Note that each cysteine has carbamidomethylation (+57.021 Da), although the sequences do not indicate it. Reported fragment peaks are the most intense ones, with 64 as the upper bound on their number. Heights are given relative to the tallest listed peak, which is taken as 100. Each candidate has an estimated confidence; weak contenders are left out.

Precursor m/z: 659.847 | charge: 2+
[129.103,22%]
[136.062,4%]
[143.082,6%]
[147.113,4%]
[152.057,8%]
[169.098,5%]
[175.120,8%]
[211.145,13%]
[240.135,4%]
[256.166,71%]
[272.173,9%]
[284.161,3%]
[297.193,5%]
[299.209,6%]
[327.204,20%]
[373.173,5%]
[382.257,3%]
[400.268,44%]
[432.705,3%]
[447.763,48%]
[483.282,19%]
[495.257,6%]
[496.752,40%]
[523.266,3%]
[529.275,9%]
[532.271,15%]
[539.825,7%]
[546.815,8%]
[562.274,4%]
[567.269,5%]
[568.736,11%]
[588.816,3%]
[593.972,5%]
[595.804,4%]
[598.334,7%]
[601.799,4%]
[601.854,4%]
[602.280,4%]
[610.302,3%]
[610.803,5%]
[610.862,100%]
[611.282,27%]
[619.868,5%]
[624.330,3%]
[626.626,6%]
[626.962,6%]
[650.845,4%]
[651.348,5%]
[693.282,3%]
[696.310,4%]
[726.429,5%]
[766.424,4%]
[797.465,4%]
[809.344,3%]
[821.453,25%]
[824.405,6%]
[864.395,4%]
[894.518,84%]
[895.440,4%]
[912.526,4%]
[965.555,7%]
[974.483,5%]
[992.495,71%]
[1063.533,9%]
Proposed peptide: AALAPAKES[+79.9663]PRK [secure, 99%]
Bond coverage: 10 of 11 | Neutral mass: 1317.679 Da
Peak identities:
[129.103,22%] "y1-H2O"
[136.062,4%] "?"
[143.082,6%] "b2"
[147.113,4%] "y1"
[152.057,8%] "?"
[169.098,5%] "int. AP"
[175.120,8%] "?"
[211.145,13%] "?"
[240.135,4%] "int. APA"
[256.166,71%] "b3"
[272.173,9%] "?"
[284.161,3%] "?"
[297.193,5%] "int. PAK"
[299.209,6%] "a4"
[327.204,20%] "b4"
[373.173,5%] "?"
[382.257,3%] "y3-H2O"
[400.268,44%] "y3"
[432.705,3%] "?"
[447.763,48%] "y8-H3PO4++"
[483.282,19%] "y9-H3PO4++"
[495.257,6%] "?"
[496.752,40%] "y8++"
[523.266,3%] "y9-H2O++"
[529.275,9%] "?"
[532.271,15%] "y9++"
[539.825,7%] "y10-H3PO4++"
[546.815,8%] "?"
[562.274,4%] "?"
[567.269,5%] "y4"
[568.736,11%] "?"
[588.816,3%] "y10++"
[593.972,5%] "?"
[595.804,4%] "?"
[598.334,7%] "y5-H3PO4"
[601.799,4%] "?"
[601.854,4%] "?"
[602.280,4%] "?"
[610.302,3%] "?"
[610.803,5%] "?"
[610.862,100%] "precursor-H3PO4++"
[611.282,27%] "?"
[619.868,5%] "?"
[624.330,3%] "y11++"
[626.626,6%] "?"
[626.962,6%] "?"
[650.845,4%] "precursor-H2O++"
[651.348,5%] "precursor-H2O++ isotope"
[693.282,3%] "?"
[696.310,4%] "y5"
[726.429,5%] "y6-H3PO4"
[766.424,4%] "?"
[797.465,4%] "y7-H3PO4"
[809.344,3%] "?"
[821.453,25%] "b9-H3PO4"
[824.405,6%] "y6"
[864.395,4%] "?"
[894.518,84%] "y8-H3PO4"
[895.440,4%] "y7"
[912.526,4%] "?"
[965.555,7%] "y9-H3PO4"
[974.483,5%] "y8-H2O"
[992.495,71%] "y8"
[1063.533,9%] "y9"

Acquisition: Species listed for the study: Saccharomyces cerevisiae and Homo sapiens. Acquired on Orbitrap Fusion Lumos.